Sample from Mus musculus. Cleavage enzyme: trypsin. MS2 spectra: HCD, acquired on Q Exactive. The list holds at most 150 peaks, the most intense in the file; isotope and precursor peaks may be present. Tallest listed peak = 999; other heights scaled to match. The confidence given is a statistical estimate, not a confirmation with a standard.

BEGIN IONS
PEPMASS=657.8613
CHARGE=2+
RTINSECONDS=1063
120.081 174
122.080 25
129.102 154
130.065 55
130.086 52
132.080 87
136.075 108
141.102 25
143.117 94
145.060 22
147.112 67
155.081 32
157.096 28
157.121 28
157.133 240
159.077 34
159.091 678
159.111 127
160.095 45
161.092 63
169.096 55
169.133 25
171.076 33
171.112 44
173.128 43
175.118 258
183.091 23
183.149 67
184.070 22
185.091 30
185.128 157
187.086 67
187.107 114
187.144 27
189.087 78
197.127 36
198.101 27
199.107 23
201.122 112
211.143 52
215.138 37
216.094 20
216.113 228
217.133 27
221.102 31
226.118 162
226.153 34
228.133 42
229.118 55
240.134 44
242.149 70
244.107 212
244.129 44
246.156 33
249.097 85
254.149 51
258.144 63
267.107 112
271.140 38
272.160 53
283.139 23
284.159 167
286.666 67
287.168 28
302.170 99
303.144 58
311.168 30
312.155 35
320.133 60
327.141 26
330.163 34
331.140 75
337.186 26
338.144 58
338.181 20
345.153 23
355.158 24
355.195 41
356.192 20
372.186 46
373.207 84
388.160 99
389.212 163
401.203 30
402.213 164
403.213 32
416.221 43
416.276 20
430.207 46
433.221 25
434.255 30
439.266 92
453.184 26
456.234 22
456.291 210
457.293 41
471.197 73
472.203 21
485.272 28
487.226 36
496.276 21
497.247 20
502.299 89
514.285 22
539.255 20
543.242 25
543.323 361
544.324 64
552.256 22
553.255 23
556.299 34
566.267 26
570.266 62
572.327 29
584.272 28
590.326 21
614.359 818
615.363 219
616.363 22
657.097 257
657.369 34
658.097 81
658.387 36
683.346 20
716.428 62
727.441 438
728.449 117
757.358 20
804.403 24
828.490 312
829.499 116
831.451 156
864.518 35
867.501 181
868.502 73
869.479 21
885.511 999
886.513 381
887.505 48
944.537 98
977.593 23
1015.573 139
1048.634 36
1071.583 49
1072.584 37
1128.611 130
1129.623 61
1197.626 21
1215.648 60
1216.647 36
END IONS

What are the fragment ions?
145.060 -> int SG, 157.096 -> int SP-CO, 157.133 -> int IA-CO, 159.077 -> int GT, 159.091 -> Imm-W, 159.111 -> a2, 160.095 -> Imm-W+i, 169.096 -> b2-H2O, 175.118 -> y1, 183.149 -> int PI-CO, 185.091 -> int SP, 185.128 -> int IA, 187.107 -> b2, 187.144 -> int TI-CO, 197.127 -> int TI-H2O, 211.143 -> int PI, 215.138 -> int TI, 216.113 -> int GW-CO, 226.118 -> b3-H2O, 244.107 -> int GW, 244.129 -> b3, 246.156 -> y2, 254.149 -> int GTI-H2O, 272.160 -> int GTI, 331.140 -> int SGW, 345.153 -> int WGT, 373.207 -> int TIAS, 388.160 -> int SGWG, 402.213 -> a4, 403.213 -> a4+i, 430.207 -> b4, 434.255 -> y9-H2O^2, 439.266 -> y4-NH3, 456.291 -> y4, 457.293 -> y4+i, 487.226 -> b5, 543.323 -> y5, 544.324 -> y5+i, 556.299 -> y11-NH3^2, 570.266 -> b6-H2O, 614.359 -> y6, 615.363 -> y6+i, 616.363 -> y6+2i, 683.346 -> b7-H2O, 727.441 -> y7, 728.449 -> y7+i, 828.490 -> y8, 829.499 -> y8+i, 867.501 -> y9-H2O, 868.502 -> y9-H2O+i, 885.511 -> y9, 886.513 -> y9+i, 1071.583 -> y10, 1072.584 -> y10+i, 1128.611 -> y11, 1129.623 -> y11+i, 1197.626 -> y12-H2O, 1215.648 -> y12, 1216.647 -> y12+i

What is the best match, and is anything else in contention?
VSGWGTIASPIAR - secure, 99%